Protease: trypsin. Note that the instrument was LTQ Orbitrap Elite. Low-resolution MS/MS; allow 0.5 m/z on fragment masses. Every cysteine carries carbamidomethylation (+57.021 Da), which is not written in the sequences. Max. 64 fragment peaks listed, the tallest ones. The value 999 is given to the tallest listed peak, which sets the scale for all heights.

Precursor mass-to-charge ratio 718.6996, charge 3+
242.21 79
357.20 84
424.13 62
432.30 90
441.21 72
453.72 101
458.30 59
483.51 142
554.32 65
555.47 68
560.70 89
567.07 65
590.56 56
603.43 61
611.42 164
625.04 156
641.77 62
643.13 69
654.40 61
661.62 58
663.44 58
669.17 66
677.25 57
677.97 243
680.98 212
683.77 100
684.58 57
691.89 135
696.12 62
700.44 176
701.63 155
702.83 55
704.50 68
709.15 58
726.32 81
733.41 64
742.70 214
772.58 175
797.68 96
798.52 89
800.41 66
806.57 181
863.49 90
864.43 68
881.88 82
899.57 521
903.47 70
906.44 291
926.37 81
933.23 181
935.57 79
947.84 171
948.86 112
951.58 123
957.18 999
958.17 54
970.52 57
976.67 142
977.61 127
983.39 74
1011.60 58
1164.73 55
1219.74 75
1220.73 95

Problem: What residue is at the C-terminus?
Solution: The residue is arginine (R).

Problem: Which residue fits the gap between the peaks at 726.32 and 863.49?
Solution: The match is histidine (H): gap 137.17, residue mass 137.06.

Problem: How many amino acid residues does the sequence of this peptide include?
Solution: Number of residues: 18.

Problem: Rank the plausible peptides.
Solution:
- LKDWQEGGYTIHDKPNPR | 99%

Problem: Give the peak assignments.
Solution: b3+ (357.20), y7++ (432.30), y4+ (483.51), y5+ (611.42), b5-NH3+ (654.40), y12++ (677.97), y6+ (726.32), y13++ (742.70), b13++ or a6+ (772.58), y14-H2O++ (797.68), b6+ (800.41), y14++ (806.57), y7+ (863.49), y15++ (899.57), b16-H2O++ (933.23), y16++ (957.18), y8+ (976.67)

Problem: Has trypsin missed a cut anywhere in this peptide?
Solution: 1 in total, after K2.

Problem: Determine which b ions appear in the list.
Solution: b3 and b6.

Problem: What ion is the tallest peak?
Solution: The annotation at m/z 957.18 is y16++, which stands for the last 16 residues (DWQEGGYTIHDKPNPR), charge 2+.

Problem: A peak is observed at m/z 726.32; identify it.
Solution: m/z 726.32, ion y6+, the last 6 residues (DKPNPR), charge 1+.